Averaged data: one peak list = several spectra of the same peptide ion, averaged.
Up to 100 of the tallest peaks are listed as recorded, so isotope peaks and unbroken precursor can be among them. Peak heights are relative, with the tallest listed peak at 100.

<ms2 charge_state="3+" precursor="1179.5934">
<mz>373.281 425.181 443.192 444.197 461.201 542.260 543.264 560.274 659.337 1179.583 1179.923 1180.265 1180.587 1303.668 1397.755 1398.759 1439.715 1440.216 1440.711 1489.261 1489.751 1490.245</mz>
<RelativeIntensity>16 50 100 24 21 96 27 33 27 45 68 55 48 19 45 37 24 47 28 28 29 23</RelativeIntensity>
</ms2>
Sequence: Q(pyro)FTTVVADSGDIESIRHYHPQDATTNPSLLLK
Estimated confidence: tentative, 60%
Assigned peaks:
373.28: y3
1397.76: y13
1439.72: y26 2+
1489.26: y27 2+
461.20: b4
560.27: b5
659.34: b6
443.19: b4-H2O
542.26: b5-H2O
1179.58: precursor 3+
444.20: b4-H2O isotope
543.26: b5-H2O isotope
1179.92: precursor 3+ isotope
1180.27: precursor 3+ 2nd isotope
1180.59: precursor 3+ 3rd isotope
1398.76: y13 isotope
1440.22: y26 2+ isotope
1440.71: y26 2+ 2nd isotope
1489.75: y27 2+ isotope
1490.25: y27 2+ 2nd isotope

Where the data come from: In terms of species, the sample is from Escherichia coli. Fragmentation: HCD.